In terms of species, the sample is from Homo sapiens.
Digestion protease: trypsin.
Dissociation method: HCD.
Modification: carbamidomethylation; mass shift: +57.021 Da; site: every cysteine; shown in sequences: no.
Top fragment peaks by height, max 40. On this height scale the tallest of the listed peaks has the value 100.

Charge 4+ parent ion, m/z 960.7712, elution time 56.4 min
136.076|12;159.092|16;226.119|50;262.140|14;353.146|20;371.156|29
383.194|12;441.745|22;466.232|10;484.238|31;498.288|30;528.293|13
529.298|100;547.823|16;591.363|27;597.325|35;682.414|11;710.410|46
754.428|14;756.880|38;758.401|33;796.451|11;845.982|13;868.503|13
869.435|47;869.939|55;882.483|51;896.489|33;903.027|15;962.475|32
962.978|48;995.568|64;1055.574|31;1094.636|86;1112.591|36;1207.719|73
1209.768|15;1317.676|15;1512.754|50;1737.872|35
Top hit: LHLQVYQLVLPGSELLLWPQPSSEGPSLTQPGLDK
Confidence in the match: strong, 90%
Elemental formula: C177H279N43O52
Error: +1.2 ppm
Protein: Zinc finger protein 408 (ZNF408, Q9H9D4)
Position in protein: 153-187
Protein's organism: Homo sapiens
Measured neutral mass: 3839.056 Da
Residues whose order the peaks leave open: L1-V5, P11-L15, P19-Q20, P21-E24, P26-L28, T29-Q30, P31-L33, D34-K35
Ion assignments: {"529.298": "y5", "1094.636": "b9", "1207.719": "b10", "995.568": "b8", "869.939": "y17++ M+1", "882.483": "b7", "226.119": "internal-PQ", "1512.754": "y15", "962.978": "y18++ M+1", "869.435": "y17++", "756.880": "y15++", "1112.591": "y11", "1737.872": "y17", "597.325": "internal-PGSELL", "758.401": "y7", "962.475": "y18++", "1055.574": "y10", "484.238": "internal-PGSEL", "498.288": "b8++", "371.156": "internal-PGSE", "591.363": "b5", "441.745": "b7++", "159.092": "imm. W", "547.823": "b9++", "754.428": "b6", "262.140": "y2", "528.293": "y10++", "845.982": "b15++", "136.076": "imm. Y", "383.194": "internal-PGLD"}